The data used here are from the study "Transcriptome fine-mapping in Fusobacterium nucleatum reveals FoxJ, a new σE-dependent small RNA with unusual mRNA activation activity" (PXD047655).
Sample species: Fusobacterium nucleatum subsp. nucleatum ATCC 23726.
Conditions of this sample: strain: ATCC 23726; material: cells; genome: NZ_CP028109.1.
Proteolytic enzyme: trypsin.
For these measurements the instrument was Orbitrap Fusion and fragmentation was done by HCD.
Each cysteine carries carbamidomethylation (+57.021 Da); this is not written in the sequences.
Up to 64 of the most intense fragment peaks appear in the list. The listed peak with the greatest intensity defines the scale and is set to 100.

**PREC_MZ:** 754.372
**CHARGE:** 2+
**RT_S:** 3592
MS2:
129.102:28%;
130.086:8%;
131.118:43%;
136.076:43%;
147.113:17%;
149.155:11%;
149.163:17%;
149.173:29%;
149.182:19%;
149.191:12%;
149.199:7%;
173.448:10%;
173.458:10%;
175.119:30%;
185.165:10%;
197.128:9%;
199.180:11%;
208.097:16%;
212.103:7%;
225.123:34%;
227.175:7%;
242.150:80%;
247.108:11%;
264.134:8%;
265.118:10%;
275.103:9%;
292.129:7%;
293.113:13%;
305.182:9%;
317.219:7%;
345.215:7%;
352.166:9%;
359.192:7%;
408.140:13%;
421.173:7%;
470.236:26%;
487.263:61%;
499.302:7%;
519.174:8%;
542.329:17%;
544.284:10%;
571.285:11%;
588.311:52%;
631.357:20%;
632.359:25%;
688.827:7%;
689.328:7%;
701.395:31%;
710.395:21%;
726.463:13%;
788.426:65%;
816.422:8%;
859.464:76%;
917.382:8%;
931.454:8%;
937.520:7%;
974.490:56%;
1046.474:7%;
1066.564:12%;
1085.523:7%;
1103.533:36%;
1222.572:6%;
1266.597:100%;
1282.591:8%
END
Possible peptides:
1) IQYEDASITPNTR, very strong
Intensity explained: 62%; Bonds covered: 9 of 12; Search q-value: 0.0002; Protein's organism: Fusobacterium nucleatum; Precursor neutral mass: 1506.729 Da; Order not fixed by the main ion series: I1-Q2, P10-T12
Ion assignments: 136.076 = Imm-Y | 175.119 = y1 | 212.103 = int(PN) | 225.123 = b2-NH3 | 242.150 = b2 | 264.134 = int(QY-CO) | 265.118 = int(YE-CO) | 275.103 = int(YE-H2O) | 292.129 = int(QY) | 293.113 = int(YE) | 408.140 = int(YED) | 421.173 = int(QYE) | 470.236 = y4-NH3 | 487.263 = y4 | 571.285 = y5-NH3 | 588.311 = y5 | 688.827 = y12-H2O++ | 689.328 = y12-H2O++ M+1 | 701.395 = y6 | 788.426 = y7 | 859.464 = y8 | 974.490 = y9 | 1085.523 = y10-H2O | 1103.533 = y10 | 1266.597 = y11